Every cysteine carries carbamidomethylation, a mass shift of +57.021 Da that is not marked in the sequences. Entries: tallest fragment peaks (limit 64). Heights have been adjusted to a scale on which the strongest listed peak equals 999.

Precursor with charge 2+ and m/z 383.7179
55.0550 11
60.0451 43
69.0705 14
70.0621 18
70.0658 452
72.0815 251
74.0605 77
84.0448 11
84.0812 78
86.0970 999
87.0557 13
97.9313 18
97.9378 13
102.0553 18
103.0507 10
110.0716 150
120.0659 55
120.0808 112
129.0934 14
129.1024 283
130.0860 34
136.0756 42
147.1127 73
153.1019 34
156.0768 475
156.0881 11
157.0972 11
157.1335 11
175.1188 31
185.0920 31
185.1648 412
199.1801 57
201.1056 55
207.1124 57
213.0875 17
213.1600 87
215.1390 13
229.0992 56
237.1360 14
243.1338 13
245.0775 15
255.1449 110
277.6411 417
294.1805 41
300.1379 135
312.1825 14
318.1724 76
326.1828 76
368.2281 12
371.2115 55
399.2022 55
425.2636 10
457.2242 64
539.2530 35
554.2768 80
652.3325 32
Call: LVPMAVH (prob. 0.95)
PTMs: none | Chemical formula: C35H59N9O8S | Precursor error: +0.7 ppm | Explained intensity: 71% | Backbone bonds with an ion: 5 of 6 | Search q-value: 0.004 | Source protein: BRO1 domain-containing protein (NEMVEDRAFT_v1g181204, A7RRP2) | Residues: 358-364 | Organism: Nematostella vectensis | Measured neutral mass: 765.421 Da | Termini: one end was not made by the enzyme | Residues the ladder does not order: L1-V2
Ion assignments: 70.0658 (imm(P)); 72.0815 (imm(V)); 86.0970 (imm(L/I)); 110.0716 (imm(H)); 156.0768 (y1); 185.1648 (a2); 201.1056 (internal PM-CO); 213.1600 (b2); 229.0992 (internal PM); 237.1360 (y2-H2O); 255.1449 (y2); 277.6411 (y5++); 300.1379 (internal PMA); 326.1828 (y3); 457.2242 (y4); 554.2768 (y5)

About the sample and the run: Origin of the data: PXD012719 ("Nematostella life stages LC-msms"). Derived from Nematostella vectensis. Enzymatic digestion was performed using trypsin. Fragmentation was carried out by HCD, with Q Exactive as the instrument.